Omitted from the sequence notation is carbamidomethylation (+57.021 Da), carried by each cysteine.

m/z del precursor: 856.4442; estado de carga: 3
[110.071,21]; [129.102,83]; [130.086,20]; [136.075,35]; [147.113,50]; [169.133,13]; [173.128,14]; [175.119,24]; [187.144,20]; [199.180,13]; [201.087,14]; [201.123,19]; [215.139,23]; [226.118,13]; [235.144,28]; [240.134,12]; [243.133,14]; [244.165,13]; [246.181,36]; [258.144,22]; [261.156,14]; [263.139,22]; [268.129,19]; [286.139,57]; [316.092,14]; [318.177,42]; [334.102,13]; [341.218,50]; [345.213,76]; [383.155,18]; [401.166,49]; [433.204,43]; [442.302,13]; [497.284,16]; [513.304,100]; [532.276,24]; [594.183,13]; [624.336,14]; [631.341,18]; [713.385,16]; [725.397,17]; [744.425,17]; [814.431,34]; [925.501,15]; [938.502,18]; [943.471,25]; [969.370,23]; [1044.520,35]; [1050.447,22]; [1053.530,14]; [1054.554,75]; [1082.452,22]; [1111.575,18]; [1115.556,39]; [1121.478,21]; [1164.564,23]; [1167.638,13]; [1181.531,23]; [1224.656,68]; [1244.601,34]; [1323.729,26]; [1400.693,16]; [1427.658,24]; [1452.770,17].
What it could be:
1. RKPDVESLELGVEATETAEPAPTK [high, 99%]
Formula: C110H183N29O41; Monoisotopic mass: 2566.3126 Da; Matched intensity: 54%; Cleavages seen: 15 of 23; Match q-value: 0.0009; Source protein: Muscle M-line assembly protein unc-89 isoform X1 (LOC118270581, A0A9R0D6T7); Location: 440-463; Species: Spodoptera frugiperda
Marked peaks:
513.30	y(5)
129.10	y(1)-H2O
345.21	y(3)
1054.55	b(9)
1224.66	b(11)
286.14	internal GVE
147.11	y(1)
1115.56	y(11)
1044.52	y(10)
1244.60	y(12)
814.43	y(8)
1323.73	b(12)
943.47	y(9)
215.14	internal LE-CO
130.09	y(1)-NH3
268.13	internal GVE-H2O
201.12	internal SL
1452.77	b(13)
725.40	b(6)
497.28	b(4)
1400.69	y(14)
713.39	y(7)
925.50	b(8)
173.13	internal SL-CO
243.13	internal LE
201.09	internal EA
624.34	y(6)-H2O
1167.64	b(10)

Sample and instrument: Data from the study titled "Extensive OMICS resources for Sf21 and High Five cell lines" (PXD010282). Organisms in this study: Spodoptera frugiperda and Trichoplusia ni. Recorded for this sample: strain: Sf21; material: cells; extract: tryptic peptides, high pH reversed-phase prefractionated; method: MaxQuant Andromeda peak list, HCD FTMS. Proteins were digested with trypsin. Where isotope peaks gave a fragment's charge, it was converted to its singly charged m/z.